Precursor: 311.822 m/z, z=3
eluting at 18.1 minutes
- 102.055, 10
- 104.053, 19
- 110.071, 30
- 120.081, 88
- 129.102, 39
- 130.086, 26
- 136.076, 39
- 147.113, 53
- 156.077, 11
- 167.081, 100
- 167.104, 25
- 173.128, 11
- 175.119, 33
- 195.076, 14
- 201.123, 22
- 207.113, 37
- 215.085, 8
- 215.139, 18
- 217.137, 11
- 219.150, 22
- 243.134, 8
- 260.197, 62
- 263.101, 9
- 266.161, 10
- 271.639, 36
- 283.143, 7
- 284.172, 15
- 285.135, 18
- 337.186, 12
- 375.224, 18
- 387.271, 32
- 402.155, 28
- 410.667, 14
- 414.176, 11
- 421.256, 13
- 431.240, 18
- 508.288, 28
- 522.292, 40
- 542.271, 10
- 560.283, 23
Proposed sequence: EMLEFHK
Conf.: 0.85
Also possible: EMIEFHK (0.10)
Modified residues: none; Calculated monoisotopic mass: 932.4426 Da; Matched intensity: 39%; Cleavages seen: 5 of 6; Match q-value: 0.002; Neutral mass: 932.444 Da
Assignments (top candidate):
a1 102.055
Imm-M 104.053
Imm-H 110.071
Imm-F 120.081
y1-H2O 129.102
y1-NH3 130.086
y1 147.113
y2-H2O 266.161
y4-H2O²⁺ 271.639
y2 284.172
y5²⁺ 337.186
EFH internal 414.176
y3 431.240
y4-H2O 542.271
y4 560.283

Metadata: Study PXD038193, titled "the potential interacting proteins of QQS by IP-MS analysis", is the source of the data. The sample was obtained from Arabidopsis thaliana. Sample conditions: material: anthers; time: flower stage 12-15; genotype: QQS overexpression (35S:QQS-Flag); extract: anti-FLAG immunoprecipitation. The digest was prepared with trypsin. For these measurements the instrument was LTQ and fragmentation was done by HCD.